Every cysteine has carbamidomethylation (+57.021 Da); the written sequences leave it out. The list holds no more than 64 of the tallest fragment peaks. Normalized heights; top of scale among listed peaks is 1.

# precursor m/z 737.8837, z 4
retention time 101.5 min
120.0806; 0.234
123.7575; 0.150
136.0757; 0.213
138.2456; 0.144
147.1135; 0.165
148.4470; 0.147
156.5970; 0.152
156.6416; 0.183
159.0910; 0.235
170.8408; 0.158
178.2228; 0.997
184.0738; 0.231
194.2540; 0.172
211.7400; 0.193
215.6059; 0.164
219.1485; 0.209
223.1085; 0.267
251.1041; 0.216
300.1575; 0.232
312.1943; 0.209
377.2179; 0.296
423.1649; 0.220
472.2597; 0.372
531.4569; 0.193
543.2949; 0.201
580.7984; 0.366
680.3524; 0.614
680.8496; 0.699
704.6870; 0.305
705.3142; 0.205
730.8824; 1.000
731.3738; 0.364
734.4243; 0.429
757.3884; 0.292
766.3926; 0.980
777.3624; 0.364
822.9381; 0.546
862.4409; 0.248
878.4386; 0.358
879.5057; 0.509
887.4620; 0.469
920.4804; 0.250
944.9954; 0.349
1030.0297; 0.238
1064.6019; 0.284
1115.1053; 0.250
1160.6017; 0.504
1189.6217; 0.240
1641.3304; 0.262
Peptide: ADIWSFGITAIELATGAAPYHKYPPMK
P(correct): 90%
PTMs: none
Chemical formula: C139H206N32O37S
Calculated mass: 2947.4942 Da
Precursor mass error: +3.9 ppm
Share of listed intensity explained: 48%
Bonds covered: 12 of 26
Observed mass: 2947.506 Da
Stretches of unproven order: A1-I3, W4-F6, T9-I11, G16-A18, P19-Y23, P24-M26
Fragment assignments: 147.1135 -> y1; 472.2597 -> y4; 1160.6017 -> y9; 580.7984 -> y9^2+; 680.3524 -> y12^2+; 730.8824 -> y13^2+; 766.3926 -> y14^2+; 822.9381 -> y15^2+; 887.4620 -> y16^2+; 1030.0297 -> y19^2+; 1115.1053 -> y21^2+; 300.1575 -> b3; 777.3624 -> b7; 757.3884 -> y14-H2O^2+; 120.0806 -> immonium F; 136.0757 -> immonium Y; 159.0910 -> immonium W; 680.8496 -> y12^2+ 13C

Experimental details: The sample was obtained from Mus musculus. Sample conditions: strain: MIN6; material: small extracellular vesicles from beta cells; treatment: pro-inflammatory cytokines. Digestion was done with trypsin. The instrument was Orbitrap Fusion Lumos, and the fragmentation method was HCD.